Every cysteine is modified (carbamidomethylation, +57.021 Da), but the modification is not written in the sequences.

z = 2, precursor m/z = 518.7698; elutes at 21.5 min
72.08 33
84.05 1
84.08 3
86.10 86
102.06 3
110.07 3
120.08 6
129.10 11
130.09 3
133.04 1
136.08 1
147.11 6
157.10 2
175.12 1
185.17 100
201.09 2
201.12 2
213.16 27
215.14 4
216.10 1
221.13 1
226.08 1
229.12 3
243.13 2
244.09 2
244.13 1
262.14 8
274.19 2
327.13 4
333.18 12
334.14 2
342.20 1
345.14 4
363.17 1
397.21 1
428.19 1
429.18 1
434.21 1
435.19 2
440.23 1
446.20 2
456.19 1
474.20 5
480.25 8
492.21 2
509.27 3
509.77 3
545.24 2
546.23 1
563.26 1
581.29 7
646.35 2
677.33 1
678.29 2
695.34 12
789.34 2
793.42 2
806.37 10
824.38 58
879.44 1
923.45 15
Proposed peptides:
1. LVENTFADK (confidence 99%)
Modifications: none
Share of listed intensity explained: 90%
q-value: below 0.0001
Protein match: Succinylornithine transaminase (astC, Q7N2G7)
Residues: 90-98
Measured neutral mass: 1035.525 Da
Order taken from the database: none
Annotated peaks:
- 147.11: y1 +K
- 262.14: y2 +D
- 333.18: y3 +A
- 480.25: y4 +F
- 581.29: y5 +T
- 695.34: y6 +N
- 824.38: y7 +E
- 923.45: y8 +V
- 213.16: b2 +LV
- 342.20: b3 +E
- 129.10: y1-18
- 130.09: y1-17
- 244.13: y2-18
- 677.33: y6-18
- 806.37: y7-18
- 185.17: a2
- 201.12: int VE-28
- 216.10: int NT
- 226.08: int EN-18
- 229.12: int VE
- 244.09: int EN
- 327.13: int ENT-18
- 334.14: int FAD
- 345.14: int ENT
- 363.17: int NTF
- 434.21: int NTFA
- 435.19: int TFAD
- 492.21: int ENTF
- 72.08: immonium V
- 84.05: immonium E-18
- 84.08: immonium K-17
- 86.10: immonium L/I
- 102.06: immonium E
- 120.08: immonium F

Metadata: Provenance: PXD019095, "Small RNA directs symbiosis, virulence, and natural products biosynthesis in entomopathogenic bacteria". The sample material stems from Photorhabdus laumondii. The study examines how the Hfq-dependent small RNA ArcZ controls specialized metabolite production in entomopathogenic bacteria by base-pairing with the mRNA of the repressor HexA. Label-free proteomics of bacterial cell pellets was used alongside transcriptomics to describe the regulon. The protease here was trypsin. For these measurements the instrument was Q Exactive.